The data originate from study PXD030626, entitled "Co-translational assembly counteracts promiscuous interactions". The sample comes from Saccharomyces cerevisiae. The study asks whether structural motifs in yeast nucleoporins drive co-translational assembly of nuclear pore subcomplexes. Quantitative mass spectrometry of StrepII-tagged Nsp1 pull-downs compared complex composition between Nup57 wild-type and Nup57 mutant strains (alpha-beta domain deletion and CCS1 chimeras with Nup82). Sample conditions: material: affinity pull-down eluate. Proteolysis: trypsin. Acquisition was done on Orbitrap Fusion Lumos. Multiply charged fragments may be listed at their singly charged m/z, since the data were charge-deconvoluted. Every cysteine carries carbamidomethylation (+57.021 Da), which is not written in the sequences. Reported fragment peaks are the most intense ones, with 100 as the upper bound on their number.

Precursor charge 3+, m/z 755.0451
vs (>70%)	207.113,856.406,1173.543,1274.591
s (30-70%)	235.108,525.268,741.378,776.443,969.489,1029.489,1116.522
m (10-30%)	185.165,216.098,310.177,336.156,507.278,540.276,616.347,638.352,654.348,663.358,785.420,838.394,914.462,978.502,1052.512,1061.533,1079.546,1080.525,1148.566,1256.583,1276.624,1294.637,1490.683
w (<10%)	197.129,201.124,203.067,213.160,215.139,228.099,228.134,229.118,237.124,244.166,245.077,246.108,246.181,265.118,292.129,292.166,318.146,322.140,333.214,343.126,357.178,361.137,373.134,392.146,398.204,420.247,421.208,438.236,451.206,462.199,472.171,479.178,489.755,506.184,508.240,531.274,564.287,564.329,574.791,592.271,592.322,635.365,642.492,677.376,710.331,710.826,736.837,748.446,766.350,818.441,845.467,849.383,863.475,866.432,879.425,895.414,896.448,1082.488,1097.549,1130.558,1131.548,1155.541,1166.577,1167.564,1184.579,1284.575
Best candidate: VLNQHAISDTSQIDSFSSSVK, secure, 99%
Elemental formula: C96H155N27O36
Calculated monoisotopic mass: 2262.1128 Da
Matched intensity: 42%
Bond coverage: 16 of 20
From protein: Protein FDO1 (FDO1, P40214)
Position in protein: 212-232
Precursor neutral mass: 2262.113 Da
Order taken from the database: V1-L2, N3-H5, V20-K21
Ions assigned: 185.165: a2; 213.160: b2; 246.181: y2; 310.177: b3-NH3; 322.140: int(SFS); 333.214: y3; 357.178: int(QID); 420.247: y4; 438.236: b4-NH3; 451.206: int(NQHA); 489.755: b9^2+; 507.278: y5; 531.274: b10-H2O^2+; 540.276: b10^2+; 564.329: a5; 574.791: b11-H2O^2+; 592.322: b5; 635.365: a6; 654.348: y6; 663.358: b6; 741.378: y7; 748.446: a7; 776.443: b7; 838.394: y8-H2O; 845.467: b8-H2O; 856.406: y8; 863.475: b8; 969.489: y9; 978.502: b9; 1061.533: b10-H2O; 1079.546: b10; 1080.525: y10-NH3; 1097.549: y10; 1148.566: b11-H2O; 1166.577: b11; 1167.564: y11-NH3; 1184.579: y11; 1276.624: b12-H2O; 1294.637: b12